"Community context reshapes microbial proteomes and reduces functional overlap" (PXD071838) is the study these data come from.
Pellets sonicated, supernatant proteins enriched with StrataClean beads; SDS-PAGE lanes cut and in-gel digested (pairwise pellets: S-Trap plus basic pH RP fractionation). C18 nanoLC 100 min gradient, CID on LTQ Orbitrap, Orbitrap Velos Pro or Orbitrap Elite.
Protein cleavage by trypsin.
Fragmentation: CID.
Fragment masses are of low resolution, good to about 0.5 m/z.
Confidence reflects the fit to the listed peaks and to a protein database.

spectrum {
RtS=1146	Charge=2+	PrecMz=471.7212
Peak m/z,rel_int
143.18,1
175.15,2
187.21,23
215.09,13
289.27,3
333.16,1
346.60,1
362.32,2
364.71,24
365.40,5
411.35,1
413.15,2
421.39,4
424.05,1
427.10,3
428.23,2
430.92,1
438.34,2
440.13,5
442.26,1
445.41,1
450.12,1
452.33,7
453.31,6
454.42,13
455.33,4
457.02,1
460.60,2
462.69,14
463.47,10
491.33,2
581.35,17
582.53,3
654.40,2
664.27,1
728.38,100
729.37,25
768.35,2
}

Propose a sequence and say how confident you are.
1. TIM(+15.99)EYNR, very high

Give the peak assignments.
187.21 is a2, 215.09 is b2, 289.27 is y2, 362.32 is b3, 364.71 is y5++, 421.39 is y6++, 452.33 is y3, 462.69 is precursor-H2O++, 491.33 is b4, 581.35 is y4, 582.53 is y4 isotope, 654.40 is b5, 728.38 is y5, 729.37 is y5 isotope